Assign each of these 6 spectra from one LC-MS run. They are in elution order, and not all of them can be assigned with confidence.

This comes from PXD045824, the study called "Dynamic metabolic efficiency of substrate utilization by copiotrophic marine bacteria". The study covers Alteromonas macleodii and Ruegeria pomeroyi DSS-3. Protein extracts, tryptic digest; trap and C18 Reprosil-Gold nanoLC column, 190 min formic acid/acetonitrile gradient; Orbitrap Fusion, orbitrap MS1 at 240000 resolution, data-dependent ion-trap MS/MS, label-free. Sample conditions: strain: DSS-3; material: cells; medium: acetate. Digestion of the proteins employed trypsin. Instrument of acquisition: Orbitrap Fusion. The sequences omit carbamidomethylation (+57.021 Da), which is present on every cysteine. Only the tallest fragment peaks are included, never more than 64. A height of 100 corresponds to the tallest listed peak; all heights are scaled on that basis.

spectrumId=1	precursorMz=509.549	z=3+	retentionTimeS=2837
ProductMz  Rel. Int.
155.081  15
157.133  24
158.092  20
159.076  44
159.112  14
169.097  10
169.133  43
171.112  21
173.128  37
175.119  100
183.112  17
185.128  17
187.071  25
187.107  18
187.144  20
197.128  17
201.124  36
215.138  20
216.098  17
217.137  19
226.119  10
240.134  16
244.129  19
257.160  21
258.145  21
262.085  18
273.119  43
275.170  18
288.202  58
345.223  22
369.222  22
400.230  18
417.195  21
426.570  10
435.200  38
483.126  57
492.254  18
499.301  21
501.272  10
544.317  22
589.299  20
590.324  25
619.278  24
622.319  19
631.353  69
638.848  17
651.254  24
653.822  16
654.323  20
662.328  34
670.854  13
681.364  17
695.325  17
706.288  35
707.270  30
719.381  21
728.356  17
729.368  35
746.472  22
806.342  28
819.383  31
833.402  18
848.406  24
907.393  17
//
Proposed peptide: CENGPVGEGGICQK with a sodium ion in place of a proton (+21.982 Da) (unlocalised)
Match confidence: low, 40%
Lower-ranked matches: none close
Marked peaks: 483.126 b4; 435.200 y3; 662.328 y6; 257.160 y2-18; 258.145 y2-17; 275.170 y2

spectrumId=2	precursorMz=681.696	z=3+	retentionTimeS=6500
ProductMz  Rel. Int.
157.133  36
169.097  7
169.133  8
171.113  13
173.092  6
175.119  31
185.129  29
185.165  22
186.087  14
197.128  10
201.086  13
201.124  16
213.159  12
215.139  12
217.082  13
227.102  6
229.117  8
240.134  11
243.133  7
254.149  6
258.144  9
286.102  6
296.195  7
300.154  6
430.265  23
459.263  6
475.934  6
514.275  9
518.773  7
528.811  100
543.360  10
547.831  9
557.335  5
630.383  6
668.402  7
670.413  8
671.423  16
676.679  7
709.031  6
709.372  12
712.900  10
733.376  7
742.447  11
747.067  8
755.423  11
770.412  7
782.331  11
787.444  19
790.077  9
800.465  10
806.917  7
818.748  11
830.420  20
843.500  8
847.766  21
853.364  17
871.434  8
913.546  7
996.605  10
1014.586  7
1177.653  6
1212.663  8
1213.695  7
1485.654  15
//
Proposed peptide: GLSEFPEAPPPGLVTVPSVK + a sodium ion in place of a proton (+21.982 Da) (site open)
Match confidence: low, 40%
Lower-ranked matches: none close
Marked peaks: 430.265 y4; 853.364 b8; 171.113 b2; 755.423 y15^2+; 240.134 b3-18; 782.331 b7; 996.605 y10; 258.144 b3; 630.383 y6

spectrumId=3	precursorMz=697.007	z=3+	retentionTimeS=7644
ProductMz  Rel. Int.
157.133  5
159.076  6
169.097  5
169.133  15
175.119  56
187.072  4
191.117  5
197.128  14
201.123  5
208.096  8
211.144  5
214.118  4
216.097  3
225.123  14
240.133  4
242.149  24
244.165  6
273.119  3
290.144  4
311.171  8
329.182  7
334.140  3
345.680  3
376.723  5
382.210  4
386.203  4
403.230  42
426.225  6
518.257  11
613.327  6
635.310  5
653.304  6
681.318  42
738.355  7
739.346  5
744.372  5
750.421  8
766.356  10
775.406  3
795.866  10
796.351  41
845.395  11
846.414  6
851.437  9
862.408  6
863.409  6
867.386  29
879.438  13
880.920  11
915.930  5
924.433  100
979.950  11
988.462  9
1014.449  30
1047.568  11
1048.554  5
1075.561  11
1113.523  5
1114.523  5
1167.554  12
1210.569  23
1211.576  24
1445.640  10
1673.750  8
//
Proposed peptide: no confident match

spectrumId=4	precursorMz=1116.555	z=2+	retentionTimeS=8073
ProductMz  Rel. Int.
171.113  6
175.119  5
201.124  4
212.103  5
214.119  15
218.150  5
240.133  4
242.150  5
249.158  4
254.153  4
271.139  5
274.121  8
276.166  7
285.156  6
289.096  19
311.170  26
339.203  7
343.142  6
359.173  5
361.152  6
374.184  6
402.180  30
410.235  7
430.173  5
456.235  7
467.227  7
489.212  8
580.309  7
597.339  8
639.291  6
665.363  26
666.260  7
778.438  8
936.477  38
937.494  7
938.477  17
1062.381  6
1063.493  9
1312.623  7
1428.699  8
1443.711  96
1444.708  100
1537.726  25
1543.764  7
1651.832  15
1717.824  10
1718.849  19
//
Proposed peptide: IGACLSSVPNFFCIGLNYAK with an M+1 precursor
Match confidence: low, 45%
Lower-ranked matches: IGACLSSVPN(deam)FFCIGLNYAK [low, 45%]
Deamidation and a 13C precursor both add about 1 Da.
Marked peaks, taking the likeliest candidate: 1444.708 y12 13C; 1443.711 y12; 402.180 b4; 665.363 y6; 311.170 VPN internal; 289.096 GAC internal; 1718.849 b16-18; 938.477 y8; 361.152 CLS internal; 285.156 GLN internal; 374.184 a4; 171.113 b2; 343.142 CLS-18 internal; 218.150 y2; 242.150 b3; 359.173 PNF internal; 201.124 y2-17

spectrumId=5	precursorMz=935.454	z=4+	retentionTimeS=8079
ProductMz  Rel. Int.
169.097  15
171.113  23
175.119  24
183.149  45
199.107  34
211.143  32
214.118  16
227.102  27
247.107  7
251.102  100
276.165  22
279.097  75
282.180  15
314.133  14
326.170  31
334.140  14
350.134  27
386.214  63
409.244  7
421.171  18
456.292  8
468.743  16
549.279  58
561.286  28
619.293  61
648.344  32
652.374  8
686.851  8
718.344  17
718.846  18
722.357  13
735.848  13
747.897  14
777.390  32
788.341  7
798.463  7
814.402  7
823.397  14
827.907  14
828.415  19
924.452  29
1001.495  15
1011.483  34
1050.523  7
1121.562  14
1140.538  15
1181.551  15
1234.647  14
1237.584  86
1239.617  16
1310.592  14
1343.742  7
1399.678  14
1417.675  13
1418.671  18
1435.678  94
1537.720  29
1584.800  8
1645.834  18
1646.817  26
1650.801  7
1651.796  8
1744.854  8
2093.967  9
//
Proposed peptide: DYAPLDVARPWDAISSYTAPLPTPESFEVYPNR with an M+1 precursor
Match confidence: very low, 25%
Lower-ranked matches: none close
Marked peaks: 251.102 a2; 1435.678 y12; 1237.584 y10; 279.097 b2; 386.214 y3; 619.293 y10^2+; 549.279 y4; 183.149 PL-28 internal; 199.107 PT internal; 1011.483 y8; 211.143 PL internal; 777.390 y6; 648.344 y5; 326.170 PLD internal; 924.452 y7; 227.102 PE internal; 350.134 b3; 175.119 y1; 171.113 VA internal; 1418.671 y12-17; 718.846 y12^2+ 13C; 1645.834 y14; 718.344 y12^2+; 1140.538 y9; 282.180 APL internal; 1001.495 b9; 169.097 AP internal; 1399.678 b12; 314.133 PES internal; 735.848 b13^2+; 1417.675 y12-18; 652.374 PLDVAR internal; 409.244 PLPT internal; 814.402 y14-18^2+

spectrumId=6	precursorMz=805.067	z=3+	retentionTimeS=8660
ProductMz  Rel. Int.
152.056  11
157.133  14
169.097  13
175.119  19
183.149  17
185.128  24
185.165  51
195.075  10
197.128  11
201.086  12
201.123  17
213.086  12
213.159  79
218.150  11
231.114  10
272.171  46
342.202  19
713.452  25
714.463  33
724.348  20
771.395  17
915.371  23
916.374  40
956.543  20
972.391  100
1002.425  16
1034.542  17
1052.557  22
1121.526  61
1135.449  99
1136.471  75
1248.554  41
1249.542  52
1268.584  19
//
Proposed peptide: LAEEVGTAPALILYGPLAEFSDD with a sodium ion in place of a proton (+21.982 Da); the site is not settled
Match confidence: low, 40%
Lower-ranked matches: none close
Marked peaks: 972.391 y9; 1135.449 y10; 1248.554 y11; 185.128 b2; 915.371 y8; 1052.557 b11; 771.395 b8; 1034.542 b11-18; 157.133 a2